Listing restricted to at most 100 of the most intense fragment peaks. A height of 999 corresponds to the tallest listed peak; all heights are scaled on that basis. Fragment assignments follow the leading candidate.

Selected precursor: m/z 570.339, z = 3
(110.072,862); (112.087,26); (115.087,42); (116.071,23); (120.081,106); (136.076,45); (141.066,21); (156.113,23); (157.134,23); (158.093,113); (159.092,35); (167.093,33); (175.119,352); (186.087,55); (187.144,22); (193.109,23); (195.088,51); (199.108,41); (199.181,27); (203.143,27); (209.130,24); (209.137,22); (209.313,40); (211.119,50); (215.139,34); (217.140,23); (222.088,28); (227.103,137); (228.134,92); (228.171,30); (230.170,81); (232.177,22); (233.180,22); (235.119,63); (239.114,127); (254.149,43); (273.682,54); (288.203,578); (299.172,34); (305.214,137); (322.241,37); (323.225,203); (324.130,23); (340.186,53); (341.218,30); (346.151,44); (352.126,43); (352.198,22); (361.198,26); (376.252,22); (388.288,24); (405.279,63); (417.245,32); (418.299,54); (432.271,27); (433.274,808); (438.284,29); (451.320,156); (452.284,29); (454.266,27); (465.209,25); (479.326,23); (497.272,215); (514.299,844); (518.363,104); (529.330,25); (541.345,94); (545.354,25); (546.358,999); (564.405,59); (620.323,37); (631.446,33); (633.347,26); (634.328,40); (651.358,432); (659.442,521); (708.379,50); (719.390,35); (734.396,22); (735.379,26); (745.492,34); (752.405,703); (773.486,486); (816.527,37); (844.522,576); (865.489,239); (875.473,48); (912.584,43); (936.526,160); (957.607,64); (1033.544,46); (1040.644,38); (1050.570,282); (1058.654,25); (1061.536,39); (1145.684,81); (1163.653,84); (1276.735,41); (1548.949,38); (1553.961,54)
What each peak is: y1 = 175.119, y2 = 288.203, y3 = 417.245, y4 = 514.299, y5 = 651.358, y6 = 752.405, y7 = 865.489, y8 = 936.526, y9 = 1050.570, y10 = 1163.653, y11 = 1276.735, b1 = 433.274, b2 = 546.358, b3 = 659.442, b4 = 773.486, b5 = 844.522, b6 = 957.607, b7 = 1058.654, y1-NH3 = 158.093, y4-NH3 = 497.272, y5-H2O = 633.347, y5-NH3 = 634.328, y6-H2O = 734.396, y6-NH3 = 735.379, y9-NH3 = 1033.544, b2-NH3 = 529.330, b7-H2O = 1040.644, a1 = 405.279, a2 = 518.363, a3 = 631.446, a4 = 745.492, a5 = 816.527, int. NA = 186.087, int. IT-CO = 187.144, int. PE-CO = 199.108, int. TH-CO = 211.119, int. IT = 215.139, int. PE = 227.103, int. LN = 228.134, int. HP = 235.119, int. TH = 239.114, int. LNA = 299.172, int. PEI = 340.186, int. LLN = 341.218, int. ITH = 352.198, int. THPE = 465.209, imm. H = 110.072, imm. R-NH3 = 112.087, intact tag = 305.214
Possible sequences:
1. [TMTpro]-QLLNAITHPEIR | 0.99
Modifications: a TMTpro tag on the N-terminus; Molecular formula: C70[13C]7H130N20[15N]2O21; Bonds covered: 11 of 11; Measured neutral mass: 1707.995 Da; Residues whose order the peaks leave open: none

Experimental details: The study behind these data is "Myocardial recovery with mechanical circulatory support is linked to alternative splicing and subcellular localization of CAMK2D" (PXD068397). Taxonomy: Homo sapiens. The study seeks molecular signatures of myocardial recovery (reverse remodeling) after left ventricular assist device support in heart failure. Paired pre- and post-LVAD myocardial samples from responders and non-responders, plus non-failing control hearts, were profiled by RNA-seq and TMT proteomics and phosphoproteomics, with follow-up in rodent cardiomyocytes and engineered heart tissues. Heart tissue reduced/alkylated (TCEP, chloroacetamide), SP3 Lys-C/trypsin digestion, TiO2 then Fe-NTA phosphopeptide enrichment, TMTpro labelling, high-pH reversed-phase fractionation into 12 fractions, nanoLC C18 on Q Exactive HF-X, DDA top15 HCD. For digestion, trypsin was used. Data were collected on Q Exactive HF-X. Where isotope peaks gave a fragment's charge, it was converted to its singly charged m/z.